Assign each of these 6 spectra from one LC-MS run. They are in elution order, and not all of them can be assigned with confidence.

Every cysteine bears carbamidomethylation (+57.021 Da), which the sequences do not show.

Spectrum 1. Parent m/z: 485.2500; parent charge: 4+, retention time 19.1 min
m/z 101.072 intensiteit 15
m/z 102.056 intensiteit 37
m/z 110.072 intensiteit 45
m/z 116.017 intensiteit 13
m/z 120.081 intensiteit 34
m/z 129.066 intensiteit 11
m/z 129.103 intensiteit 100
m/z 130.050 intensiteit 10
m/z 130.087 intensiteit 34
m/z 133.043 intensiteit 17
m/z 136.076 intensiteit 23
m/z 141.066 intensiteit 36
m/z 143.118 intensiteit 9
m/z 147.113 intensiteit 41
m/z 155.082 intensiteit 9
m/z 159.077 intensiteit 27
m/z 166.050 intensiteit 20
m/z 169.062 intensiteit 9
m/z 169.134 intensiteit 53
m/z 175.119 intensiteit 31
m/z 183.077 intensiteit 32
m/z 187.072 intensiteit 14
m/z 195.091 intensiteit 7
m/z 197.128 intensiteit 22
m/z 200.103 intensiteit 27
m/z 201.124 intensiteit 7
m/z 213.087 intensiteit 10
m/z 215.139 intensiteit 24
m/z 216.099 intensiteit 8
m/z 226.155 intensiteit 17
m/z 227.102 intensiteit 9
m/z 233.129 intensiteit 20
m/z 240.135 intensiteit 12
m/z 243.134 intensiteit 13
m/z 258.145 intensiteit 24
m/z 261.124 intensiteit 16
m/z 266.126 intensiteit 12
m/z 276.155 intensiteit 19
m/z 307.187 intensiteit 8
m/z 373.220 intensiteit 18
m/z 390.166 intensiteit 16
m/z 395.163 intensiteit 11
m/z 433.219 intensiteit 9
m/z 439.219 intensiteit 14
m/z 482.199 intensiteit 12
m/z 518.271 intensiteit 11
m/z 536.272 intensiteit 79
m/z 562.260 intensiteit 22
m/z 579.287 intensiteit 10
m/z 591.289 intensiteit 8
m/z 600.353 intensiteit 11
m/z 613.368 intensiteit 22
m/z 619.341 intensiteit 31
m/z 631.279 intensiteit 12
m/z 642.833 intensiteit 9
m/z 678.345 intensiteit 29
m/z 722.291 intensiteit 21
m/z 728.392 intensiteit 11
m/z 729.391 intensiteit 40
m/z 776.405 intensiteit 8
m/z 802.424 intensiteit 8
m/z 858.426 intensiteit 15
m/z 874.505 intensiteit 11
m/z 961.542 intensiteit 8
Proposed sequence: AQGEPVAGHESPKIPYEK via the M+1 peak (prob. 0.90)
Mods: none; Matched intensity: 44%; From protein: Protein transport protein Sec31A (SEC31A, O94979); Residues: 789-806
Marked peaks: y1 (147.113), y2 (276.155), y3 (439.219), y4 (536.272), y7 (874.505), y8 (961.542), y11^2 (642.833), y12^2 (678.345), b2 (200.103), y1-18 (129.103), y1-17 (130.087), y2-18 (258.145), b2-17 (183.077), internal AGH (266.126), internal PYE (390.166), internal PVAGHE (591.289), imm(Q) (101.072), imm(E) (102.056), imm(H) (110.072), imm(Y) (136.076)

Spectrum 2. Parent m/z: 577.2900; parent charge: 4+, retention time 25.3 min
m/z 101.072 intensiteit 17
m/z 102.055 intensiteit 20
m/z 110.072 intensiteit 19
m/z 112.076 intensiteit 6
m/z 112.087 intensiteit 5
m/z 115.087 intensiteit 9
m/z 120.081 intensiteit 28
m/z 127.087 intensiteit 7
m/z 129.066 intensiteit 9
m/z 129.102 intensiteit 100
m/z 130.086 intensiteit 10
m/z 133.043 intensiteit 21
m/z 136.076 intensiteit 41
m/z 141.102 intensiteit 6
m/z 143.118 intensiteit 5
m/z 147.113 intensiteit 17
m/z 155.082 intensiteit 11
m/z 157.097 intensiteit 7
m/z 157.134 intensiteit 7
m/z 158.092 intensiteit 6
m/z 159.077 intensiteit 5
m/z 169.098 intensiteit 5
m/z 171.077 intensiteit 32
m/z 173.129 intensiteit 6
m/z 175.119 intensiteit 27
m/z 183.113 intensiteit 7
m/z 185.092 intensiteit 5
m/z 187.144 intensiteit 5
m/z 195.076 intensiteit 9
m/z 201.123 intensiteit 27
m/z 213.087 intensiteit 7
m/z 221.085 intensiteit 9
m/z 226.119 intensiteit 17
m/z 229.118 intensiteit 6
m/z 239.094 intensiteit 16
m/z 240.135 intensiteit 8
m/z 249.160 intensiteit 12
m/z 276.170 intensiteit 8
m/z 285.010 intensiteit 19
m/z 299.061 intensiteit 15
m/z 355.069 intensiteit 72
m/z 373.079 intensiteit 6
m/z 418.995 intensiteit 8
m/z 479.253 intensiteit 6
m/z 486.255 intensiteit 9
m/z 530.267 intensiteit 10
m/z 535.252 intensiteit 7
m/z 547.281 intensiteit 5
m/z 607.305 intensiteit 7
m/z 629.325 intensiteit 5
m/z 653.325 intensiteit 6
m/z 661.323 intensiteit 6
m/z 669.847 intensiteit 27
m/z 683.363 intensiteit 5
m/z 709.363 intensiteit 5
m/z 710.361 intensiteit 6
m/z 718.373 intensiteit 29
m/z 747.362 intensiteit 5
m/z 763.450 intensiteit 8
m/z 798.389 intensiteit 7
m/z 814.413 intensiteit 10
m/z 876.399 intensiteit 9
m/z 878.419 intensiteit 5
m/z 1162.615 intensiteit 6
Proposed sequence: DLKEPQCPPGDRVGVQPGNSR (prob. 0.90)
Mods: only the fixed ones; Matched intensity: 27%; From protein: Inositol-trisphosphate 3-kinase B (ITPKB, P27987); Residues: 487-507
Marked peaks: y1 (175.119), y5 (530.267), y8 (814.413), y13^2 (669.847), y14^2 (718.373), y14^3 (479.253), y15^2 (798.389), b2 (229.118), b4 (486.255), y1-17 (158.092), y14-18^2 (709.363), a2 (201.123), imm(Q) (101.072), imm(E) (102.055), imm(R-17) (112.087), imm(C(cam)) (133.043)

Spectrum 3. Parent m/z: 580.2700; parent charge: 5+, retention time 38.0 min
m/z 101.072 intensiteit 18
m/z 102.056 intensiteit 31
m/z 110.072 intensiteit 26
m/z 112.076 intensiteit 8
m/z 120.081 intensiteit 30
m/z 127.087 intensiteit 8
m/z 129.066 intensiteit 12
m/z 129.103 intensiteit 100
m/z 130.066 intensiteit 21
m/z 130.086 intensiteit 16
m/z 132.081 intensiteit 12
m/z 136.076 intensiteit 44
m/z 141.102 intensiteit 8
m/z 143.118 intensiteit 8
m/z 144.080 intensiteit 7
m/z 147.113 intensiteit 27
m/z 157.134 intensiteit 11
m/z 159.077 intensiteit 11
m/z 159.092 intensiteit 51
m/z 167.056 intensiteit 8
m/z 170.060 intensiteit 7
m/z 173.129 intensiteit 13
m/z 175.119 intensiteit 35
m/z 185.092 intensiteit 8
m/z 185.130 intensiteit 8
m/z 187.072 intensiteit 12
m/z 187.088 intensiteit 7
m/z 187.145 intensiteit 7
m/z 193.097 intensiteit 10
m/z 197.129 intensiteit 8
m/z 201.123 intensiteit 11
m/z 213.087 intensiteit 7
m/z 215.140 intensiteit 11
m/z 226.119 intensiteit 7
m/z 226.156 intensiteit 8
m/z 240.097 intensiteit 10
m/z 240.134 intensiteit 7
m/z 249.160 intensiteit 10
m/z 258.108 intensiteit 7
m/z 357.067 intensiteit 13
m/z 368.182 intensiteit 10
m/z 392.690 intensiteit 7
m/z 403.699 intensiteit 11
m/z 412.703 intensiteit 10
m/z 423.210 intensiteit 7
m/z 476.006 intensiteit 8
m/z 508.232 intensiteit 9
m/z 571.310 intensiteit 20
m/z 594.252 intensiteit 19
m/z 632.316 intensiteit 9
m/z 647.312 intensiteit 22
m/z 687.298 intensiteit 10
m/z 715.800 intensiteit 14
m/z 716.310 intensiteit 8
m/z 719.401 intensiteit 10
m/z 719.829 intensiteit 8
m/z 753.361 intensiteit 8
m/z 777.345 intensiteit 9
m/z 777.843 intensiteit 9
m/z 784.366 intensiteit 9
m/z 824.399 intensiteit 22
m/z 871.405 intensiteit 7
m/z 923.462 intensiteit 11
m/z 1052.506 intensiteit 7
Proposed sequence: RHEVGSSAVEQTWGWGDGSSHGSQAER (prob. 0.90)
Mods: none; Matched intensity: 38%; From protein: Apolipoprotein B receptor (APOBR, Q0VD83); Residues: 89-115
Marked peaks: y1 (175.119), y6 (647.312), y7 (784.366), y7^2 (392.690), y8 (871.405), y10^2 (508.232), y12^2 (594.252), y13^2 (687.298), y14^2 (715.800), b3 (423.210), b7 (753.361), b8 (824.399), b8^2 (412.703), b9 (923.462), b10 (1052.506), b7-18^2 (368.182), b8-18^2 (403.699), b12-18^2 (632.316), imm(Q) (101.072), imm(E) (102.056), imm(H) (110.072), imm(W) (159.092)

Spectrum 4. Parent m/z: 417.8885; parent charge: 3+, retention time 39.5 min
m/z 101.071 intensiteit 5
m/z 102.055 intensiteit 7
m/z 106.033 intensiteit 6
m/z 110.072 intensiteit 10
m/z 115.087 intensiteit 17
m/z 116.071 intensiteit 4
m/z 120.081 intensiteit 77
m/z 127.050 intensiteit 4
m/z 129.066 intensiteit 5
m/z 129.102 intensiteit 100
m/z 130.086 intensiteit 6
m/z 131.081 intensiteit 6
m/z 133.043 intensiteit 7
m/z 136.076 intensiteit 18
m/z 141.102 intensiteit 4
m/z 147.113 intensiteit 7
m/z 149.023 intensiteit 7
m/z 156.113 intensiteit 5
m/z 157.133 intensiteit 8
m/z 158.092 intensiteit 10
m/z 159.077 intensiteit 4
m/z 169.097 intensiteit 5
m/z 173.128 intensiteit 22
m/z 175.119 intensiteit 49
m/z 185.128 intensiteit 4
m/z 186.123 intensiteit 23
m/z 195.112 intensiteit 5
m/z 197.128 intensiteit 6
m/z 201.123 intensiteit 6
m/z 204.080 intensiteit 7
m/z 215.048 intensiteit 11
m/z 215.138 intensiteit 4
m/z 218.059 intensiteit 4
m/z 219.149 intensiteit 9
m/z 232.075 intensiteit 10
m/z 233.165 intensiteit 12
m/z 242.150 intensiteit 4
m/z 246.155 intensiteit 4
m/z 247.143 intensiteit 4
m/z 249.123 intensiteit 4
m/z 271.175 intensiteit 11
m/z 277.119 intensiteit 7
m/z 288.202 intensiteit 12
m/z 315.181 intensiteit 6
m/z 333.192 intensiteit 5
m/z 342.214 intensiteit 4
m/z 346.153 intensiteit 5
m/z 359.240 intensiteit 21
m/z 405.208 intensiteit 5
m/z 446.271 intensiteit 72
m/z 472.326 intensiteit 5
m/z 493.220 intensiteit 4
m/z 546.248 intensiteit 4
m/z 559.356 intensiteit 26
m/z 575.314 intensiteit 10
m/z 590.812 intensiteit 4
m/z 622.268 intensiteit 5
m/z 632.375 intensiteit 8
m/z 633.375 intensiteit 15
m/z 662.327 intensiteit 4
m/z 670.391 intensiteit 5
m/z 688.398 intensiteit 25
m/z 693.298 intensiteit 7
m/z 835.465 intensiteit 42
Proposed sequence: ACGKFEISAIR (prob. 0.99)
Mods: only the fixed ones; Matched intensity: 61%; From protein: Phosphopentomutase (PGM2, Q96G03); Residues: 509-519
Marked peaks: y1 (175.119), y2 (288.202), y3 (359.240), y4 (446.271), y5 (559.356), y6 (688.398), y7 (835.465), y10^2 (590.812), b2 (232.075), b6 (693.298), y1-17 (158.092), y2-17 (271.175), y3-17 (342.214), y6-18 (670.391), b5-18 (546.248), a2 (204.080), internal SA-28 (131.081), internal AI-28 (157.133), internal SA (159.077), internal IS-28 (173.128), internal AI (185.128), internal GK (186.123), internal IS (201.123), internal CG (218.059), internal FE-28 (249.123), internal FE (277.119), internal GKF (333.192), internal CGK (346.153), internal CGKF (493.220), imm(E) (102.055), imm(F) (120.081), imm(C(cam)) (133.043)

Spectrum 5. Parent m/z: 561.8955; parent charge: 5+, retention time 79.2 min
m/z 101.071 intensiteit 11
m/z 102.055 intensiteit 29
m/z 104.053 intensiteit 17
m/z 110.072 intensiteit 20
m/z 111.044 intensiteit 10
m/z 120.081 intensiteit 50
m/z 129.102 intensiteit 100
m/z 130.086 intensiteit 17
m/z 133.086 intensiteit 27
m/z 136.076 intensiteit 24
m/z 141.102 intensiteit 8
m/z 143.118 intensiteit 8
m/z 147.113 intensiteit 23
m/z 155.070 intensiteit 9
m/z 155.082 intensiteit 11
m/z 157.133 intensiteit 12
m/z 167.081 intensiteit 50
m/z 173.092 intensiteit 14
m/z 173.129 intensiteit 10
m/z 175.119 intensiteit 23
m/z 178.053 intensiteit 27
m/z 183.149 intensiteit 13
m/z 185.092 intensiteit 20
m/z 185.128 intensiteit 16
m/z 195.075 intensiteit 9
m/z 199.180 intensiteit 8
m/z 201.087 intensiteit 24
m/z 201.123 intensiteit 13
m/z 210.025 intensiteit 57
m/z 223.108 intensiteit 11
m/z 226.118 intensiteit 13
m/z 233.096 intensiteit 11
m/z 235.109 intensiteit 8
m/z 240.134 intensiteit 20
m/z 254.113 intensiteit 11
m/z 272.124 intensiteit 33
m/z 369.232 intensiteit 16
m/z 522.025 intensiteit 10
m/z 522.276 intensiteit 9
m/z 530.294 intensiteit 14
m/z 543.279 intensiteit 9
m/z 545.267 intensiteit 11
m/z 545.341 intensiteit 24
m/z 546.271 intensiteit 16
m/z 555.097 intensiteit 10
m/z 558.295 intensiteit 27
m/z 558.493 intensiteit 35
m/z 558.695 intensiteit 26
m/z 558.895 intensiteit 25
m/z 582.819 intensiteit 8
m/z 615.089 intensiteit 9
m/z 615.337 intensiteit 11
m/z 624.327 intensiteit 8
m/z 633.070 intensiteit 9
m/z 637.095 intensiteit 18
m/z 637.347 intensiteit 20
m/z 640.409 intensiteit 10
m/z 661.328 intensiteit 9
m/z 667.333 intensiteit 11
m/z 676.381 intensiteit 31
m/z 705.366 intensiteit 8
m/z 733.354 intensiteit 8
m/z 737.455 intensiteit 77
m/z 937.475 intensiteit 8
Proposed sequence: EMAEKEKEKIEREKEELMERLK (prob. 0.60)
Marked peaks: y1 (147.113), y4 (545.341), y5 (676.381), y1-18 (129.102), y1-17 (130.086), a1 (102.055), a2 (233.096), precursor-18^5 (558.295), precursor-17^5 (558.493), imm(M) (104.053), precursor-17^5 iso1 (558.695), precursor-17^5 iso2 (558.895)

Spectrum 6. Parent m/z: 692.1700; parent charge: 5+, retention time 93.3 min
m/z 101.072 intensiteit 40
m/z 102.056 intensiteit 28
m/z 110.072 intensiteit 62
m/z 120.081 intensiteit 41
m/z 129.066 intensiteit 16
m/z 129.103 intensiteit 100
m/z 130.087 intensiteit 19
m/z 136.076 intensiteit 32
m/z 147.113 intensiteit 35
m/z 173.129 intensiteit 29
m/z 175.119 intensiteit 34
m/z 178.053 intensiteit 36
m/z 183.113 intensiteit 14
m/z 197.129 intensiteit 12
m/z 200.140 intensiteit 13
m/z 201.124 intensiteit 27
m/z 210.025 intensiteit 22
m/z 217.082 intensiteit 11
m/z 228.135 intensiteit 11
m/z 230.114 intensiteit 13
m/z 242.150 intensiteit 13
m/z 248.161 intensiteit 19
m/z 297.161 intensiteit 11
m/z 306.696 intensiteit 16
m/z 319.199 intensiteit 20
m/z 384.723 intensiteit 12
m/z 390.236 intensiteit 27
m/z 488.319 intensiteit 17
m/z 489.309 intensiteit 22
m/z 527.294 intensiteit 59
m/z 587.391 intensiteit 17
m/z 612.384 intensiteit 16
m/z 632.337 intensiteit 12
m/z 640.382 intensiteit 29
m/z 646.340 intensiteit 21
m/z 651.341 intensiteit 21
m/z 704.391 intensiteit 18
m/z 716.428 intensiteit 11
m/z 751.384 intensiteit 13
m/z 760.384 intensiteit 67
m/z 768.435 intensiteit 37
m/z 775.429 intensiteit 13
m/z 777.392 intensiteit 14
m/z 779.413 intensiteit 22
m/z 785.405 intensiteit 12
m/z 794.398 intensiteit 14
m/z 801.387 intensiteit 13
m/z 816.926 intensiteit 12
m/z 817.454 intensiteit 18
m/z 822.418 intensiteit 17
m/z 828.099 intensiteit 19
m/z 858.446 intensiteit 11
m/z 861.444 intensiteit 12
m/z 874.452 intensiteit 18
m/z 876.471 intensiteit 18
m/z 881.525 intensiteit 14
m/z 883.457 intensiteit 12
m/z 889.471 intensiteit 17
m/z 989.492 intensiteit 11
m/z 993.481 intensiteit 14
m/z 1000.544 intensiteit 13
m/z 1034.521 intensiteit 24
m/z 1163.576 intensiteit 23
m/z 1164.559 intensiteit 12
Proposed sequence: LREQLQLLEEQHRAALAHSEEVTASQVAATK (prob. 0.90)
Mods: none; Matched intensity: 45%; From protein: Plectin (PLEC, Q15149); Residues: 2731-2761
Marked peaks: y1 (147.113), y2 (248.161), y3 (319.199), y4 (390.236), y5 (489.309), y7 (704.391), y8 (775.429), y9 (876.471), b4 (527.294), b5 (640.382), b6 (768.435), b6^2 (384.723), b7 (881.525), b17^2 (1000.544), b21^3 (828.099), y1-18 (129.103), y1-17 (130.087), y18-18^2 (883.457), a5 (612.384), internal VAA (242.150), imm(Q) (101.072), imm(E) (102.056), imm(H) (110.072)

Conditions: Source organism: Homo sapiens. Cleaved with trypsin. Fragmentation was carried out by HCD.